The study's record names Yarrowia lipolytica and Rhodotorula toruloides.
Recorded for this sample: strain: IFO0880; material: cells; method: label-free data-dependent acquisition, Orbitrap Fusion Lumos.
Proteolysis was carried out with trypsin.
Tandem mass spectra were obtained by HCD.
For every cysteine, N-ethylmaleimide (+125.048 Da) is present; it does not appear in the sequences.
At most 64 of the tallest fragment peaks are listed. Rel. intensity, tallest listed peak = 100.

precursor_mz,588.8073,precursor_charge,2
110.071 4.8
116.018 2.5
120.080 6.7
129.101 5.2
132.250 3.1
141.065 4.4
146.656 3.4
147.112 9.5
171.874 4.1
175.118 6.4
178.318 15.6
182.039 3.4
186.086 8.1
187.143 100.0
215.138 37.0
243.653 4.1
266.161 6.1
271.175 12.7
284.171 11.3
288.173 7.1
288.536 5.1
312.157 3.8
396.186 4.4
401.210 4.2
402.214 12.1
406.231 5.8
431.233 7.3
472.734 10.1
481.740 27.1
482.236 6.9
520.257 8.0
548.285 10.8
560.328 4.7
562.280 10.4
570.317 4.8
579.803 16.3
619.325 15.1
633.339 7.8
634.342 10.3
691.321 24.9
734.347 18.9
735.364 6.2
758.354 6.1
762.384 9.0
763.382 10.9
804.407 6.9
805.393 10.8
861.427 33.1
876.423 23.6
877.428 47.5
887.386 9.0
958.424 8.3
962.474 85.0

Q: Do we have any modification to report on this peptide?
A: None to report.

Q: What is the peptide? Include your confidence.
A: TLTGIEMFHK
Match confidence: 99%
Lower-ranked matches: nothing close

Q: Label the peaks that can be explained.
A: {"110.071": "H immonium", "120.080": "F immonium", "129.101": "y1-H2O", "147.112": "y1", "187.143": "a2", "215.138": "b2", "266.161": "y2-H2O", "284.171": "y2", "472.734": "y8-H2O²⁺", "481.740": "y8²⁺", "562.280": "y4", "579.803": "precursor-H2O²⁺", "691.321": "y5", "804.407": "y6", "861.427": "y7", "962.474": "y8"}

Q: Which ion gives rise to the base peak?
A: At m/z 187.143 the ion is a2, which denotes the first 2 residues (TL), charge 1+, minus CO.

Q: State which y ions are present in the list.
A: y1, y2, y4, y5, y6, y7 and y8.

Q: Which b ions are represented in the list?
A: b2.